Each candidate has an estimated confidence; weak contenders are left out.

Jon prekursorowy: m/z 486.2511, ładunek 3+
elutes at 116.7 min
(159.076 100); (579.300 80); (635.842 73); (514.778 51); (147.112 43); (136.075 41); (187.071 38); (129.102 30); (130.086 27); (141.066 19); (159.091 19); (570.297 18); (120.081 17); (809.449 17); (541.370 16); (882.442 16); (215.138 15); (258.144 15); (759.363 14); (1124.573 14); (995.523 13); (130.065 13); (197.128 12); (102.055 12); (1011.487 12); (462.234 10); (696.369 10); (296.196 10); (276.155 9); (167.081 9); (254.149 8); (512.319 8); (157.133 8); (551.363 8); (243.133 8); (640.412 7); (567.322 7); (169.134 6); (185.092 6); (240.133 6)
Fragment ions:
y1+ +K: 147.112
y2+ +E: 276.155
y3+ +W: 462.234
y6+ +PAE: 759.363
y8++ +LR: 514.778
y9++ +E: 579.300
y10++ +L: 635.842
b2+ +DA: 187.071
y1-H2O+: 129.102
y1-NH3+: 130.086
y2-H2O+: 258.144
y9-H2O++: 570.297
a2+: 159.076
int LE-CO: 215.138
int LE: 243.133
int LELR: 512.319
immonium E: 102.055
immonium W: 159.091
Sequences that fit:
1. DALELRPAEWEK - 99%
Modified residues: none
Formula: C65H101N17O21
Precursor mass error: -3.0 ppm
Explained intensity: 67%
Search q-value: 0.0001
Protein: Adhesion G protein-coupled receptor B3 (ADGRB3, O60242)
Organism: Homo sapiens
Neutral mass: 1455.731 Da
Stretches of unproven order: D1-A2, L5-R6, P7-E9

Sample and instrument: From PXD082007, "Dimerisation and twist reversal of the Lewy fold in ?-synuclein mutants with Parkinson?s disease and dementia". Species: Homo sapiens. Sample details: material: brain; extract: sarkosyl-insoluble fraction; method: label-free LC-MS/MS, Q Exactive Plus. For digestion, trypsin was used. MS/MS fragmentation: HCD.